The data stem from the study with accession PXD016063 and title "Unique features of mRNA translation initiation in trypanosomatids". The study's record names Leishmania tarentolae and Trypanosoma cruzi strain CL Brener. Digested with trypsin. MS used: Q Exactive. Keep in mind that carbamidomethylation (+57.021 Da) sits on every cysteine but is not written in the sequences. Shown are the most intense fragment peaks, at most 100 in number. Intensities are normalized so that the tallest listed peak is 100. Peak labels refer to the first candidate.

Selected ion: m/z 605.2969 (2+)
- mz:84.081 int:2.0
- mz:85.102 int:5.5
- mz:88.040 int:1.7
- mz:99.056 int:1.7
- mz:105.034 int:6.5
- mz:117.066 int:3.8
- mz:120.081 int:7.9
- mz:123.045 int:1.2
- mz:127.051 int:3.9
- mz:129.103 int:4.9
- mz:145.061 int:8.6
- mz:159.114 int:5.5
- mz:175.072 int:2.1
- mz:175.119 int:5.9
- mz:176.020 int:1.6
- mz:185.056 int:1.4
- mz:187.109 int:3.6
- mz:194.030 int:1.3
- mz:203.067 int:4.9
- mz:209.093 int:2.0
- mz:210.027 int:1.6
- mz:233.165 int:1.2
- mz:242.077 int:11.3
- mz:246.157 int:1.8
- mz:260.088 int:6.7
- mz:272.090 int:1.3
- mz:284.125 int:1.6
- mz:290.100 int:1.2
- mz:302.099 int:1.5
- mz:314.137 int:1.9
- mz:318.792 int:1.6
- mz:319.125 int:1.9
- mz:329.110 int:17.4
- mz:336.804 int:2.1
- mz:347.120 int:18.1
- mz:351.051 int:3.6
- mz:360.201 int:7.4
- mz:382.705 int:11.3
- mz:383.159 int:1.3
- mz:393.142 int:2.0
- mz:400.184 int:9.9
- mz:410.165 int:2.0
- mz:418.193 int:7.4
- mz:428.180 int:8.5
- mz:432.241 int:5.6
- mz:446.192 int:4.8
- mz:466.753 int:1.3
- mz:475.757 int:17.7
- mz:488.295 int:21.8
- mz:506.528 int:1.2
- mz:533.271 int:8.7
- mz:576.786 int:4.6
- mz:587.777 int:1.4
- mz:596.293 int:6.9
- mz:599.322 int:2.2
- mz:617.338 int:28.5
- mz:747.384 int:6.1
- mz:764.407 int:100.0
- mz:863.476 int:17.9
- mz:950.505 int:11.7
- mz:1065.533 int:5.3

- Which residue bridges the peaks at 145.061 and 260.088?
  Gap 115.027: aspartate (D), residue mass 115.027.

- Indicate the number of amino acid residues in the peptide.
  Peptide length = 11 residues.

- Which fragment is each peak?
  175.119 = y1; 246.157 = y2; 360.201 = y3; 488.295 = y4; 617.338 = y5; 764.407 = y6; 382.705 = y6++; 863.476 = y7; 432.241 = y7++; 950.505 = y8; 475.757 = y8++; 1065.533 = y9; 533.271 = y9++; 576.786 = y10++; 145.061 = b2; 260.088 = b3; 347.120 = b4; 446.192 = b5; 599.322 = y5-H2O; 747.384 = y6-NH3; 466.753 = y8-H2O++; 127.051 = b2-H2O; 242.077 = b3-H2O; 329.110 = b4-H2O; 428.180 = b5-H2O; 117.066 = a2; 319.125 = a4; 418.193 = a5; 596.293 = precursor-H2O++; 159.114 = internal-SV-CO; 175.072 = internal-SD-CO; 185.056 = internal-SD-H2O; 187.109 = internal-SV; 203.067 = internal-SD; 272.090 = internal-SDS-H2O; 290.100 = internal-SDS; 84.081 = Imm-K-NH3; 88.040 = Imm-D; 120.081 = Imm-F

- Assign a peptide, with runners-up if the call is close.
  GSDSVFEKNAR - 0.99

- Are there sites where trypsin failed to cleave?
  The sequence shows 1: after K8.